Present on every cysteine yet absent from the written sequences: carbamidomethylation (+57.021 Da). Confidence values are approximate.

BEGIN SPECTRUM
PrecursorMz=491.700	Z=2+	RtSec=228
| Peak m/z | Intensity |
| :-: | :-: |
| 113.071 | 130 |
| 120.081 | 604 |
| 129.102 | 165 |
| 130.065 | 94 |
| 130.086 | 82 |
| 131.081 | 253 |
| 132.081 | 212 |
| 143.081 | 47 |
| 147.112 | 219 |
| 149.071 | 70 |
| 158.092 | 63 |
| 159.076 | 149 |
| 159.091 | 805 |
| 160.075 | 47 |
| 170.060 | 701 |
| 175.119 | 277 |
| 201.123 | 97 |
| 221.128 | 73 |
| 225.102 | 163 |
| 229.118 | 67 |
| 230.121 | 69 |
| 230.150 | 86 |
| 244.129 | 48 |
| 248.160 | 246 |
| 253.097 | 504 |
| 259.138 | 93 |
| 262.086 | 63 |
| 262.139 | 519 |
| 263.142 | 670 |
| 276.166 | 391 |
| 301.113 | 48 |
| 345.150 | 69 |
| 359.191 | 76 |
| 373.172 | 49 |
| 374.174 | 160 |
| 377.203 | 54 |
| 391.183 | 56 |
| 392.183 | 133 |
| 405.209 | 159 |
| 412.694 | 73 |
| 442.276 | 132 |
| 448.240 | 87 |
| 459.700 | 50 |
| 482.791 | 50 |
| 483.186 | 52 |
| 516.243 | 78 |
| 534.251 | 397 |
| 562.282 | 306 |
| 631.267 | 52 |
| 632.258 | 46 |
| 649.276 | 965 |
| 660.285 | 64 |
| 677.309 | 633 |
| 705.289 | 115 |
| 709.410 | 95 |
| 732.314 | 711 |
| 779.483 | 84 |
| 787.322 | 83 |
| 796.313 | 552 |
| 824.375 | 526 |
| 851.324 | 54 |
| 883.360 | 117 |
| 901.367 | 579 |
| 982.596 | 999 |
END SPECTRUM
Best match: WM(+15.99)DEETR
Est. probability: 99%
Mods: oxidation on M2; Elemental formula: C40H59N11O16S; Monoisotopic mass: 981.3862 Da; Measured neutral mass: 981.385 Da; Order taken from the database: none
Assigned peaks:
175.119	y1
276.166	y2
405.209	y3
534.251	y4
649.276	y5
796.313	y6
158.092	y1-NH3
259.138	y2-NH3
516.243	y4-H2O
631.267	y5-H2O
732.314	y6-CH4SO
459.700	precursor-CH4SO²⁺
483.186	precursor-NH3²⁺
159.091	imm. W

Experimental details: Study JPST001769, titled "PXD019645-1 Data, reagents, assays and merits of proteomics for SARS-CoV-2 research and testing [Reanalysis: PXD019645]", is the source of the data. Proteins were subjected to digestion with trypsin. Instrument | Orbitrap Fusion Lumos.